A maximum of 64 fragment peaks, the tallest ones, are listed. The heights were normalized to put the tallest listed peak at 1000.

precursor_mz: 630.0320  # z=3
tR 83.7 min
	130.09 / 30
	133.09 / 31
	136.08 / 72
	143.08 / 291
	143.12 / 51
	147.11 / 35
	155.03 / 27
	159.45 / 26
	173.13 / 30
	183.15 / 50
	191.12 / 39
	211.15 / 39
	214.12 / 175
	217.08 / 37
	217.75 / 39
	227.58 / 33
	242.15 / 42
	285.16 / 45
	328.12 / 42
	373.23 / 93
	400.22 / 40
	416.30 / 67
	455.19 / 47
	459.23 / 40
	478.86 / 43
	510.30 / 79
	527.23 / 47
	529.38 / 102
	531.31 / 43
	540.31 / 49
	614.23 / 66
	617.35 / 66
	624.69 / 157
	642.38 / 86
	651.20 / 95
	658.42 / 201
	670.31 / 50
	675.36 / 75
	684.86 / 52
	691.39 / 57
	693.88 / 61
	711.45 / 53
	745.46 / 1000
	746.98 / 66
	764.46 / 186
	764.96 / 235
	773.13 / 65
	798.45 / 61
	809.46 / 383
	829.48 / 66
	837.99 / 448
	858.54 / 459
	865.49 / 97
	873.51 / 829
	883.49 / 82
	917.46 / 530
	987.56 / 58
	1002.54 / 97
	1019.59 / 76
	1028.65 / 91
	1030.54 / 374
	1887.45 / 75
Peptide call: (carb)-VAFNRTQGLLSEILRK (secure)
Molecular formula: C83H142N26O24
Calculated monoisotopic mass: 1887.0690 Da
Error: +2.7 ppm
Neutral mass: 1887.074 Da
Residues the ladder does not order: N4-Q7, L14-R15
Interpreted peaks:
| m/z | ion |
|---|---|
| 147.11 | y1 |
| 416.30 | y3 |
| 529.38 | y4 |
| 658.42 | y5 |
| 745.46 | y6 |
| 373.23 | y6 2+ |
| 858.54 | y7 |
| 1028.65 | y9 |
| 764.46 | y13 2+ |
| 837.99 | y14 2+ |
| 873.51 | y15 2+ |
| 143.08 | b1 |
| 214.12 | b2 |
| 917.46 | b8 |
| 459.23 | b8 2+ |
| 1030.54 | b9 |
| 130.09 | y1-NH3 |
| 829.48 | y14-NH3 2+ |
| 217.08 | int(SE) |
| 764.96 | y13 2+ iso1 |

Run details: Material from Homo sapiens was analysed. Sample conditions: strain: U2OS; treatment: hydroxyurea; time: 2 h; extract: His10-SUMO-2 conjugate purification (denaturing). The digest was prepared with trypsin. For these spectra the fragmentation method was HCD.